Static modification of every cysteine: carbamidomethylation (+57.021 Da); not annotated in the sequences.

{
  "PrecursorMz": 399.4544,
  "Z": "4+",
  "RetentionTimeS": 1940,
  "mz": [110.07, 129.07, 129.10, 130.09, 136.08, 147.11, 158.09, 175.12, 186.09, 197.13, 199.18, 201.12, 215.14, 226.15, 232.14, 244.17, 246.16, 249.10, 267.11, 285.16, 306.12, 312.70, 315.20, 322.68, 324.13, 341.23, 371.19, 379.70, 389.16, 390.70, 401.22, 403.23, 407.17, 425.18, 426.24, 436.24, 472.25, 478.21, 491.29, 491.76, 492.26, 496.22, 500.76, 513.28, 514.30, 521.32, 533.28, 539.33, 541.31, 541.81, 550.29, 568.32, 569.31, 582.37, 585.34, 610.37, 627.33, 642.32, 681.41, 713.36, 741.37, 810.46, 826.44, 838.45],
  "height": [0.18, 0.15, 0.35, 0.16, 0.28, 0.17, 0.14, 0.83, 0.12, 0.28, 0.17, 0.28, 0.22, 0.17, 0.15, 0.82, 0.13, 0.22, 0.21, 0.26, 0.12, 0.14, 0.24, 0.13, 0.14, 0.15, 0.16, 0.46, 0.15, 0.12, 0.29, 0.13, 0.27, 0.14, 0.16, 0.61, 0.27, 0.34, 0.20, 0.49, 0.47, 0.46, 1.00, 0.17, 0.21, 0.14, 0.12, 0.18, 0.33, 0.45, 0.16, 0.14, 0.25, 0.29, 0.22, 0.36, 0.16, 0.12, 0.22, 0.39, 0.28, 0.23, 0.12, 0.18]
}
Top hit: EHGTAVEINSRPER (confidence 0.99)
Modified residues: none
Molecular formula: C65H107N23O24
Calculated mass: 1593.7859 Da
Precursor mass error: +1.6 ppm
Matched intensity: 41%
Protein's organism: Mycobacterium tuberculosis
Residues whose order the peaks leave open: E1-H2, S10-R11, P12-E13
Peak annotations:
175.12  y1
401.22  y3
322.68  y5^2
379.70  y6^2
436.24  y7^2
500.76  y8^2
550.29  y9^2
267.11  b2
324.13  b3
425.18  b4
496.22  b5
158.09  y1-NH3
627.33  y5-NH3
741.37  y6-NH3
371.19  y6-NH3^2
491.76  y8-H2O^2
249.10  b2-H2O
306.12  b3-H2O
407.17  b4-H2O
478.21  b5-H2O
110.07  imm. H
Likely co-fragmented peptide: LARPTAAAQAPK (3+, m/z 398.90): y1 147.11, y2 244.17, y3 315.20, b3 341.23, y5 514.30, b5 539.33, y6 585.34, b6 610.37, b7 681.41

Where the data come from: The sample under study is from Mycobacterium tuberculosis H37Rv. Proteolysis was carried out with trypsin. Instrument = Orbitrap Eclipse.